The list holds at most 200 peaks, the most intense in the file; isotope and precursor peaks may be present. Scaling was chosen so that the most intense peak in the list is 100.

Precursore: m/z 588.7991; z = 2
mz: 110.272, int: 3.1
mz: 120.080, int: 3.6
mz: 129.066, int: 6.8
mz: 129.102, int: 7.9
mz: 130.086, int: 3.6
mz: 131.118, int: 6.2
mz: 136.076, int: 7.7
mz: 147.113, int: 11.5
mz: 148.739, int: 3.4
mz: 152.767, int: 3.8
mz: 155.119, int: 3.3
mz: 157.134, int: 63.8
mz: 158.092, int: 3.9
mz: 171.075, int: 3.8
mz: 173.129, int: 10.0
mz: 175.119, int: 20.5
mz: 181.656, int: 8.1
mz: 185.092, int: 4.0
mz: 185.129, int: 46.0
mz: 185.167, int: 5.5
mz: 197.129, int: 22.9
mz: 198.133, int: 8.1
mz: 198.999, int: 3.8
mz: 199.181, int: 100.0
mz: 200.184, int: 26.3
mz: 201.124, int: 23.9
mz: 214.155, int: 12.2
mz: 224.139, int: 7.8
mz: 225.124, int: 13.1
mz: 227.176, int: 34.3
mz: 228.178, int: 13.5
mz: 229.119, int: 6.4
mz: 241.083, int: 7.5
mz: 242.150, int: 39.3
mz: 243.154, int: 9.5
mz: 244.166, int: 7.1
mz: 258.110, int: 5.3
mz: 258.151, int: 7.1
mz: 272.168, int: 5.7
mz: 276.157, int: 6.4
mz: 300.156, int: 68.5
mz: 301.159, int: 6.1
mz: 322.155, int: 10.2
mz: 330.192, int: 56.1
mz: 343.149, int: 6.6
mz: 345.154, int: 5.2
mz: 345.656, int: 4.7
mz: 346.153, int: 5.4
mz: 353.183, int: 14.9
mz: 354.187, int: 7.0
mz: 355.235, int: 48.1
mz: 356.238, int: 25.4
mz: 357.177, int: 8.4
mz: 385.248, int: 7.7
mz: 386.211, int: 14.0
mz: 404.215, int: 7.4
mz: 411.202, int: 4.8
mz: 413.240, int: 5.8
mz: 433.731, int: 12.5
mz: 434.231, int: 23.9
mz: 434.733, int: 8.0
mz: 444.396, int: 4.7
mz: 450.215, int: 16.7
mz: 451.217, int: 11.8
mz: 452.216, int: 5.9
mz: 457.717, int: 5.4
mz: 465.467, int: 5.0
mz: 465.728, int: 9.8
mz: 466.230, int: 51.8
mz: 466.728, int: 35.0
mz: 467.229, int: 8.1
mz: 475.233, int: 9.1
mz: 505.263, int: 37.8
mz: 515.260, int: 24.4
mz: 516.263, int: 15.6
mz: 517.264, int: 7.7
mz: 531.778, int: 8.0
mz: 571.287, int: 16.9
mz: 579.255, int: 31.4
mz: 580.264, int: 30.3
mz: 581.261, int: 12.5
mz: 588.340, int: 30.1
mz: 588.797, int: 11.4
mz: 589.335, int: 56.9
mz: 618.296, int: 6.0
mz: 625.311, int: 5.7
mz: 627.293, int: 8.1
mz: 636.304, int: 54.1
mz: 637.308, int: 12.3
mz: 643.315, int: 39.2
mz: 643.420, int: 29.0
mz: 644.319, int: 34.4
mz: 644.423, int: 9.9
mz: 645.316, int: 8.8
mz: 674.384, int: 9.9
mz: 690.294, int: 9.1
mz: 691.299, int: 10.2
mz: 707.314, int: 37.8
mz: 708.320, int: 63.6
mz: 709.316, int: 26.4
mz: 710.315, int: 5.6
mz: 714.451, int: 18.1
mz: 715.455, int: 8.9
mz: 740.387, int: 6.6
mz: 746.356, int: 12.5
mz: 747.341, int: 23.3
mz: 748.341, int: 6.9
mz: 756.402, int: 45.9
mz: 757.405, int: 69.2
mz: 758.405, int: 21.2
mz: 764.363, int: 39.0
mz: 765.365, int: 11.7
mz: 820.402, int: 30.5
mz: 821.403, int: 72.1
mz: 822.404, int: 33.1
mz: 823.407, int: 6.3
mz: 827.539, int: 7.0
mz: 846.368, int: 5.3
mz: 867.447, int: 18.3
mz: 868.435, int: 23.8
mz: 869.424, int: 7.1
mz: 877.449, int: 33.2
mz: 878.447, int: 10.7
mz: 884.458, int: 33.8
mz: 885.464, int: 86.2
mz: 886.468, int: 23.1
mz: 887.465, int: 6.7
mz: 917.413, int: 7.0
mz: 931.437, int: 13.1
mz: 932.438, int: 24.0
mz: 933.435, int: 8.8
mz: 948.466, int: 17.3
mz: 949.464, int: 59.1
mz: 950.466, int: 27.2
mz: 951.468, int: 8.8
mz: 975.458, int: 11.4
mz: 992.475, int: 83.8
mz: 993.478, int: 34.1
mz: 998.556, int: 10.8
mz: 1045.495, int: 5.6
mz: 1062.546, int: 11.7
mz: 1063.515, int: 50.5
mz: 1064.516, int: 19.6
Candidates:
1. LADLQMTQEK, probability 0.99
Mods: none
Chemical formula: C49H85N13O18S
Precursor error: -1.7 ppm
Intensity explained: 25%
Backbone bonds with an ion: 9 of 9
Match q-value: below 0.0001
Organism: Mycobacterium tuberculosis
Measured neutral mass: 1175.584 Da
Residues whose order the peaks leave open: none
Peaks accounted for: 129.102 [y1-H2O], 130.086 [y1-NH3], 147.113 [y1], 157.134 [a2], 185.129 [b2], 276.157 [y2], 300.156 [b3], 301.159 [b3 iso1], 357.177 [DLQ internal], 385.248 [a4], 404.215 [y3], 413.240 [b4], 505.263 [y4], 588.797 [precursor++], 618.296 [y5-H2O], 636.304 [y5], 637.308 [y5 iso1], 746.356 [y6-H2O], 747.341 [y6-NH3], 748.341 [y6-NH3 iso1], 764.363 [y6], 765.365 [y6 iso1], 877.449 [y7], 878.447 [y7 iso1], 992.475 [y8], 993.478 [y8 iso1], 1045.495 [y9-H2O], 1063.515 [y9], 1064.516 [y9 iso1]

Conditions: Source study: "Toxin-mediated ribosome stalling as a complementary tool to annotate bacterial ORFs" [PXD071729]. Derived from Mycobacterium tuberculosis H37Rv. Proteins were cut into peptides with trypsin. Run on Orbitrap Eclipse.